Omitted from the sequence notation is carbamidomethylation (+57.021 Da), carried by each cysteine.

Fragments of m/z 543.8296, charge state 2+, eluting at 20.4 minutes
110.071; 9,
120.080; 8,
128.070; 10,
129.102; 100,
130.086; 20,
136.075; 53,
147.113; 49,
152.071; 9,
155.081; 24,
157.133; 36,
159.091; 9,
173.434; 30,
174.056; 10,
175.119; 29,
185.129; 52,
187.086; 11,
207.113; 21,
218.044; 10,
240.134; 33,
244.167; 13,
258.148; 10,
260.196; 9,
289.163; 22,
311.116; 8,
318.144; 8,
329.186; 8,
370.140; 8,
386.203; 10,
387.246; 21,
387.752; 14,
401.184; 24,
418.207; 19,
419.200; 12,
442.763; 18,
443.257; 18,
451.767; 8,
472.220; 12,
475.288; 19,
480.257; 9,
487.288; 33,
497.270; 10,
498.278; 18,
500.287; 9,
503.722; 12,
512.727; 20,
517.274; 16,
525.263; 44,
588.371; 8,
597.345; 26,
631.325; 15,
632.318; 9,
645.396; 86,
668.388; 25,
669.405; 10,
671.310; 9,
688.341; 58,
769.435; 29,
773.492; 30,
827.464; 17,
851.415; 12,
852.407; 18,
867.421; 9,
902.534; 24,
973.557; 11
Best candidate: LAEKGITNIK
Confidence: 99%
Formula: C48H87N13O15
Precursor error: +0.2 ppm
Matched intensity: 42%
Backbone bonds with an ion: 8 of 9
Source protein: Metallo-beta-lactamase domain protein (HMPREF0397_1186, D5RDA1)
Protein positions: 281-290
Protein's organism: Fusobacterium nucleatum
Neutral mass: 1085.645 Da
Identified fragments:
129.10 → y1-H2O
130.09 → y1-NH3
147.11 → y1
157.13 → a2
185.13 → b2
260.20 → y2
386.20 → internal AEKG
387.25 → y7++
442.76 → y8-H2O++
443.26 → y8-NH3++
451.77 → y8++
475.29 → y4
487.29 → y9++
588.37 → y5
645.40 → y6
773.49 → y7
827.46 → b8
902.53 → y8
973.56 → y9

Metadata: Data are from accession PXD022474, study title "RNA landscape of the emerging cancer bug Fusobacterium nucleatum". Biological source: Fusobacterium nucleatum subsp. nucleatum ATCC 23726. Sample details: strain: ATCC 23726. The proteins underwent trypsin digestion. Run on Orbitrap Fusion, fragmented with HCD.